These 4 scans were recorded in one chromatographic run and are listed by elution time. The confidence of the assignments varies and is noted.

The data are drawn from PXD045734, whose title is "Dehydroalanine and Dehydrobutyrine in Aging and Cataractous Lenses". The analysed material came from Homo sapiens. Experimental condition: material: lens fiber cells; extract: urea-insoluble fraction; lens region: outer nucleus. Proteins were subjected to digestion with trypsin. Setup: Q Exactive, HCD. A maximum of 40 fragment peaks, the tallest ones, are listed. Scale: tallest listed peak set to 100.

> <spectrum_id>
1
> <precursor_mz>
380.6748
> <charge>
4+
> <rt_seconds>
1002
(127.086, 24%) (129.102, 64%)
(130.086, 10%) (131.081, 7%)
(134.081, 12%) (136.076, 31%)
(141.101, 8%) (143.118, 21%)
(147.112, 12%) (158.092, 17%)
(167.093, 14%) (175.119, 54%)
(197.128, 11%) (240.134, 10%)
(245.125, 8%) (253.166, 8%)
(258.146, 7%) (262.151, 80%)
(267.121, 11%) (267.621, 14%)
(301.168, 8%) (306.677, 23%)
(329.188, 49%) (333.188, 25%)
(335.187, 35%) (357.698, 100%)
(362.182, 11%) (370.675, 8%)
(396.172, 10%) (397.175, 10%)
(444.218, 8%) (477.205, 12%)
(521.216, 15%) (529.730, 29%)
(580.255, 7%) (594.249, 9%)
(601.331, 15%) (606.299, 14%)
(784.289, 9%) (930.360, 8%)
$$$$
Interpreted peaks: y1 at 175.119; y2 at 262.151; y3 at 333.188; b2 at 258.146; b8(2+) at 529.730; b9(2+) at 594.249; y1-NH3 at 158.092; y2-NH3 at 245.125; y4-H2O at 444.218; y8-H2O(2+) at 477.205; b2-H2O at 240.134; b8-NH3(2+) at 521.216; imm. Y at 136.076
What it could be:
- KEQYEH[Carbamidomethyl]ADEASR (20%)
- KEQYEHAD[Carbamidomethyl]EASR (10%)
- KEQYE[Carbamidomethyl]HADEASR (10%)
- something else (60%)

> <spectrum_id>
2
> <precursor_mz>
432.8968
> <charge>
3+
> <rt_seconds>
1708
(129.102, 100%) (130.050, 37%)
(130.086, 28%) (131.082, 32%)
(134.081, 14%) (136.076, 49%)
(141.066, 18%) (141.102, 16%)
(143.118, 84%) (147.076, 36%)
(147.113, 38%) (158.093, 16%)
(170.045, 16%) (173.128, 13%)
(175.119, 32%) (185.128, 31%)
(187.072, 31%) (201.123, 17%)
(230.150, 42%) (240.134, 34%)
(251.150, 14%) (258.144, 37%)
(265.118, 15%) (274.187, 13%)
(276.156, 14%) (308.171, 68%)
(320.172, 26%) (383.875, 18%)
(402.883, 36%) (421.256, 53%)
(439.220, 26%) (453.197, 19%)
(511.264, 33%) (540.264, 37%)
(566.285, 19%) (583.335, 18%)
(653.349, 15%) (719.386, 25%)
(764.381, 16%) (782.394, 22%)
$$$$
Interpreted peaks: y1 at 147.113; y2 at 276.156; y3 at 439.220; y4 at 540.264; y5 at 653.349; y6 at 782.394; b2 at 258.144; b8(2+) at 511.264; y1-H2O at 129.102; y1-NH3 at 130.086; y6-H2O at 764.381; b2-H2O at 240.134; a1 at 131.082; a2 at 230.150; imm. Y at 136.076
What it could be:
- [Carbamidomethyl]-TVEKELTYEK (65%)
- something else (35%)

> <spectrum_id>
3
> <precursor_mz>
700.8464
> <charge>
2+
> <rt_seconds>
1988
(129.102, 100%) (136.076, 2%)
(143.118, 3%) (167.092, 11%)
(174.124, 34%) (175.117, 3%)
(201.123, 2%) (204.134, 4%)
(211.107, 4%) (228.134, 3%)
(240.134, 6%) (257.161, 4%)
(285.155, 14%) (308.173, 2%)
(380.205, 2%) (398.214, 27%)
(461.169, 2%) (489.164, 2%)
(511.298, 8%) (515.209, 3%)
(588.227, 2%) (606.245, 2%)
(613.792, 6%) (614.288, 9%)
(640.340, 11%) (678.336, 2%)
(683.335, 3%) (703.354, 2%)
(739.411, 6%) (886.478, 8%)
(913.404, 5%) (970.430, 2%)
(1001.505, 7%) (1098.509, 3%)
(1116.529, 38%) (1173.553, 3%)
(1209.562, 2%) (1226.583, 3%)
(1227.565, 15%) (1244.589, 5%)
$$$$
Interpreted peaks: y3 at 398.214; y4 at 511.298; y5 at 640.340; y6 at 739.411; y1-H2O at 129.102; y3-H2O at 380.205
What it could be:
- [Carbamidomethyl]-TM[Oxidation]ENLVELHNK (40%)
- something else (60%)

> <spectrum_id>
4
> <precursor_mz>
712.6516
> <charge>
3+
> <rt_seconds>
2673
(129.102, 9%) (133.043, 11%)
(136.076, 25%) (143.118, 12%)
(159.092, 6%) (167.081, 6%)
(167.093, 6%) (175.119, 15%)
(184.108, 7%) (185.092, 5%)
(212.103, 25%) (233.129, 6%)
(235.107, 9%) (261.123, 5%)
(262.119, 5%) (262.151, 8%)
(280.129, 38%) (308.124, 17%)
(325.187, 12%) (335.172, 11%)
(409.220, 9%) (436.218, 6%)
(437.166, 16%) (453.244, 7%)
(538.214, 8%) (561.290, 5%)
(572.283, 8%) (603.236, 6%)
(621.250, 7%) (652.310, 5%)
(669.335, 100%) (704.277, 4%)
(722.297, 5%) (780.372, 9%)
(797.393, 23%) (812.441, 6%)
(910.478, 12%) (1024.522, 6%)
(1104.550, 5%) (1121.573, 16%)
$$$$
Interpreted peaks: y1 at 175.119; y2 at 262.151; y3 at 409.220; y4 at 572.283; y5 at 669.335; y5(2+) at 335.172; y6 at 797.393; y7 at 910.478; y8 at 1024.522; y9 at 1121.573; y9(2+) at 561.290; b2 at 308.124; b3 at 437.166; b4 at 538.214; y5-NH3 at 652.310; y6-NH3 at 780.372; y9-NH3 at 1104.550; b5-H2O at 621.250; b6-H2O at 722.297; a2 at 280.129; PN-CO internal at 184.108; PN internal at 212.103; PY-CO internal at 233.129; FS internal at 235.107; PY internal at 261.123; PNL internal at 325.187; PNLQ internal at 453.244; imm. C(cam) at 133.043; imm. Y at 136.076
What it could be:
- [Carbamidomethyl]-SYETTTDC[Carbamidomethyl]PNLQPYFSR (70%)
- something else (30%)